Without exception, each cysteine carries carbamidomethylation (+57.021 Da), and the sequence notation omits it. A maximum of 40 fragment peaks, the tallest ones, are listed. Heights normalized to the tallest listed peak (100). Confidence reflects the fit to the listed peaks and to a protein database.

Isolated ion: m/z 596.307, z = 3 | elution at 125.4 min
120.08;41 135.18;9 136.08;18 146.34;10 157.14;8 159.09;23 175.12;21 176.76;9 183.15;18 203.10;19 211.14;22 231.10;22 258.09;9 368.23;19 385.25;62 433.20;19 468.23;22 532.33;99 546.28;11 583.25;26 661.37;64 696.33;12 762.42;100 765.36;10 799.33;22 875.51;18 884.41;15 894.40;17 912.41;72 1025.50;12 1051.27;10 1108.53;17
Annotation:
mz,ion
175.12,y1+ +R
385.25,y3+ +PL
532.33,y4+ +F
661.37,y5+ +E
762.42,y6+ +T
875.51,y7+ +L
211.14,b2+ +IP
468.23,b4+ +PC
696.33,b6+ +LD
912.41,b8+ +SE
1025.50,b9+ +L
368.23,y3-NH3+
765.36,b7-H2O+
894.40,b8-H2O+
1108.53,b10-H2O+
183.15,a2+
884.41,a8+
203.10,internal TE-CO
231.10,internal TE
258.09,internal PC
583.25,internal PPCLD
120.08,F immonium
Top hit: IPPCLDSELTEFPLR
Match probability: 98%
Molecular formula: C80H127N19O25S
Explained intensity: 84%
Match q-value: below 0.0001
Species: Homo sapiens
Observed mass: 1785.899 Da

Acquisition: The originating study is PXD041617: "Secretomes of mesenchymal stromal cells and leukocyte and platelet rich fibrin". This one is from Homo sapiens. Conditions of this sample: material: L-PRF conditioned medium; extract: conditioned medium, 3 kDa ultrafiltration. Protease: trypsin. Instrument: LTQ Orbitrap Elite (fragmentation by HCD).